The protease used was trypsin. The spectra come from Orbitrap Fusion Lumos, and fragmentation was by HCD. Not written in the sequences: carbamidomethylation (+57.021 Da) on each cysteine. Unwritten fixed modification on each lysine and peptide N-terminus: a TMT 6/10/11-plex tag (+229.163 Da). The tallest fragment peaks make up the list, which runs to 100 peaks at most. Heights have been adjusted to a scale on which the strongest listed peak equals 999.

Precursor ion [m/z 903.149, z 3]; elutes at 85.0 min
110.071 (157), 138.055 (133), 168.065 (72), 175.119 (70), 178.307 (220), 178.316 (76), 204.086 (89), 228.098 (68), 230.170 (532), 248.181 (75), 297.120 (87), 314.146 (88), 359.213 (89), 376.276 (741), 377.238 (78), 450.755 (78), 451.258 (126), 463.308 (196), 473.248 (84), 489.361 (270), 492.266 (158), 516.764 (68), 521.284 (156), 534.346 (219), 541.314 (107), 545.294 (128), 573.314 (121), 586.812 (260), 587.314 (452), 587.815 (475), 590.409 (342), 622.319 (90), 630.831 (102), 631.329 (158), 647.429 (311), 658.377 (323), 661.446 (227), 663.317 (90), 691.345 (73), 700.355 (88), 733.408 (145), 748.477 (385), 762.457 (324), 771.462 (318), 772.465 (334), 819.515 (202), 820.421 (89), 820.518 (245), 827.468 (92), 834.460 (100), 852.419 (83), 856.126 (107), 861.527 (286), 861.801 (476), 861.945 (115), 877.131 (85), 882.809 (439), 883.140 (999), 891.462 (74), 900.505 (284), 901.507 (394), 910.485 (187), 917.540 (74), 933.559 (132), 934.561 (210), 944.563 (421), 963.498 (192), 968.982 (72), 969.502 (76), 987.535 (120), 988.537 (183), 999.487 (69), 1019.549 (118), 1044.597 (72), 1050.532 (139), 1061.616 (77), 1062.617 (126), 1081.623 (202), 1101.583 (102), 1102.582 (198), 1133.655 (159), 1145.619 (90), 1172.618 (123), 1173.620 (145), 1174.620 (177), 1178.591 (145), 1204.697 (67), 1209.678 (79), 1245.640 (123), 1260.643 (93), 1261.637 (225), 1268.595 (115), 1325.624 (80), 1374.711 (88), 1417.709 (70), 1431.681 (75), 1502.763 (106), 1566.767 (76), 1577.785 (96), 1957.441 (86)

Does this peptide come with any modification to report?
No reportable modification.

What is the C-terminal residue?
The residue is lysine (K).

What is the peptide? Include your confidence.
- EWLLESNASSSAAAQNASATIK (prob. 0.99)

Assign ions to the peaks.
376.276 y1, 230.170 cleaved tag, 748.477 y5, 590.409 y3, 658.377 b3, 771.462 b4, 900.505 b5, 489.361 y2, 661.446 y4, 819.515 y6, 1174.620 b8 2nd isotope, 1173.620 b8 isotope, 933.559 y7, 545.294 b2, 1172.618 b8, 987.535 b6, 1101.583 b7, 359.213 b1, 314.146 internal AQN, 1061.616 y8, 1044.597 y8-NH3